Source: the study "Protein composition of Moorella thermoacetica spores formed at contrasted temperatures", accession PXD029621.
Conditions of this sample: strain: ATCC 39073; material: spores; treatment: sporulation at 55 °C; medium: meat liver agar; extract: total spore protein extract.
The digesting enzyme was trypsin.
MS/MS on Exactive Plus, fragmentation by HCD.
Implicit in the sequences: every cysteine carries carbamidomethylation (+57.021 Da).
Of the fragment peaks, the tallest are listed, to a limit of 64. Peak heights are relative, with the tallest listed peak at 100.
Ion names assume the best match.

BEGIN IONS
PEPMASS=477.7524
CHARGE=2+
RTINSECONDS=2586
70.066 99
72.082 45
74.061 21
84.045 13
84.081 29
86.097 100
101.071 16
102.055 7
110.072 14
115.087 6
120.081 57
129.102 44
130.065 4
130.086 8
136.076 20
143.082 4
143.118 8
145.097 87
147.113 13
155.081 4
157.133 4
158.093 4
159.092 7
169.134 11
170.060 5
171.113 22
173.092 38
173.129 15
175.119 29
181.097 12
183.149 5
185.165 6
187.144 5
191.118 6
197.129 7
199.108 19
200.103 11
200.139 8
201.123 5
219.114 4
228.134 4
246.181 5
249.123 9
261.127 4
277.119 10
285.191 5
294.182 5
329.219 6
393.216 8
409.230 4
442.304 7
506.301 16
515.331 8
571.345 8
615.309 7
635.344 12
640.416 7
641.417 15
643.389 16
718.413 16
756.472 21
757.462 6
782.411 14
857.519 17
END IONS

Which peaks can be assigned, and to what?
imm(V) at 72.082, a1 at 74.061, imm(E-H2O) at 84.045, imm(K-NH3) at 84.081, imm(L/I) at 86.097, imm(E) at 102.055, imm(F) at 120.081, y1-H2O at 129.102, y1-NH3 at 130.086, a2 at 145.097, y1 at 147.113, b2-H2O at 155.081, b2 at 173.092, int AF-CO at 191.118, int AF at 219.114, y2 at 246.181, int FE-CO at 249.123, int IM[+15.9949] at 261.127, int FE at 277.119, y3-CH4SO at 329.219, y3 at 393.216, y4-CH4SO at 442.304, y4 at 506.301, y5-CH4SO at 571.345, y5 at 635.344, y6-CH4SO at 718.413, y6 at 782.411

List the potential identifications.
TAFEIM[+15.9949]VK
Certainty: 0.99
Probably mixed in: PTIQQLVR, 2+, precursor 477.79. Ions: y1 at 175.119, b2 at 199.108, y4 at 515.331, y5 at 643.389, y6 at 756.472, y7 at 857.519